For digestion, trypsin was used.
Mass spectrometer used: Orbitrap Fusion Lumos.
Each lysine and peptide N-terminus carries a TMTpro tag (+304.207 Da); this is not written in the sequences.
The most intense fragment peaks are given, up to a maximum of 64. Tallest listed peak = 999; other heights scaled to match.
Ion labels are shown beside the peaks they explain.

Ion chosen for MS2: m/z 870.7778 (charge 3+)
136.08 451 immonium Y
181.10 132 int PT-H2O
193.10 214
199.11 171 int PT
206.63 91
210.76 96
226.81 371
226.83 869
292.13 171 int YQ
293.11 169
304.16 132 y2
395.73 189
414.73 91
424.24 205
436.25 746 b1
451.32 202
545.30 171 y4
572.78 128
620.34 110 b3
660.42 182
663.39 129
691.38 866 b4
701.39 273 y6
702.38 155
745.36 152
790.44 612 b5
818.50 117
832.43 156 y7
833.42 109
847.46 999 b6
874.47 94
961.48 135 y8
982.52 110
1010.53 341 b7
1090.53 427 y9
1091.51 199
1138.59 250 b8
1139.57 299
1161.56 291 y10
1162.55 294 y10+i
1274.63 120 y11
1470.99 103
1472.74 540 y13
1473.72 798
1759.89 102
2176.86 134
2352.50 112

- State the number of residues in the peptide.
  21 residues in total.

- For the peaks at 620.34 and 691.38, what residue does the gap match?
  Measured gap 71.04 versus residue mass 71.04: a match to alanine (A).

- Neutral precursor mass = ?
  Computed: 2609.312 Da. Method: (m/z − 1.00728) × 3.

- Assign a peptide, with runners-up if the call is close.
    MPSAVGYQPTLAEEMGVLQER (99%)

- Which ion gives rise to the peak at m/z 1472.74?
  The peak at m/z 1472.74 comes from y13, that is, the last 13 residues (PTLAEEMGVLQER), charge 1+.

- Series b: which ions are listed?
  b1, b3, b4, b5, b6, b7 and b8.